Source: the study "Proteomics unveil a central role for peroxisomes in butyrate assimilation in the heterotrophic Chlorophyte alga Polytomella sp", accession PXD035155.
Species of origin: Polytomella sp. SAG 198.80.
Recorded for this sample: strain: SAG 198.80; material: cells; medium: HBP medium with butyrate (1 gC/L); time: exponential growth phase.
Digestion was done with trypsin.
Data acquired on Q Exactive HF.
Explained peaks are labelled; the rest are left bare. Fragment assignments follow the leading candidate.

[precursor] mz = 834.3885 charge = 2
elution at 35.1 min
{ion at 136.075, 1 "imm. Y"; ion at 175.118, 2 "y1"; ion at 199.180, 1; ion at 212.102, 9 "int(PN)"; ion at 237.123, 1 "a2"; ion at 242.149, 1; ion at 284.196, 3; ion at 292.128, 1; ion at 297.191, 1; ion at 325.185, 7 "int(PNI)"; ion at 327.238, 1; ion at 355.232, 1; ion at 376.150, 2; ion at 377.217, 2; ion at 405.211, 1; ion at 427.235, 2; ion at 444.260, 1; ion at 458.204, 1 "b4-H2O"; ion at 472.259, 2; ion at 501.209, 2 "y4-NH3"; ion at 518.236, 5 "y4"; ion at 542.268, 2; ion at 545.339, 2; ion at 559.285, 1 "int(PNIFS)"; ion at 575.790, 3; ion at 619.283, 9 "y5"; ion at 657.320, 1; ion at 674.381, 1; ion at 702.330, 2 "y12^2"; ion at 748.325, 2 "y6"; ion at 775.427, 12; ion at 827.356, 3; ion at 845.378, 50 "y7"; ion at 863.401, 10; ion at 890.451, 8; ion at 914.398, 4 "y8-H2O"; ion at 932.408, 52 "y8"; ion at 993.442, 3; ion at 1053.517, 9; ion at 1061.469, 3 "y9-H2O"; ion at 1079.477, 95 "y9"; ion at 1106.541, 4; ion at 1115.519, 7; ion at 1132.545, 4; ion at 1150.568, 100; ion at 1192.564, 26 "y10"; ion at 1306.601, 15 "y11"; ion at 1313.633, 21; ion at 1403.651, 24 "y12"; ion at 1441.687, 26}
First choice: YTPNIFSPETPMDR, 99%
Modified residues: none; Elemental formula: C74H110N18O24S; Calculated mass: 1666.7661 Da; Bonds covered: 10 of 13; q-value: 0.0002; Source protein: Uncharacterized protein (PPAR00522_LOCUS54, A0A7S0Y945); Measured neutral mass: 1666.762 Da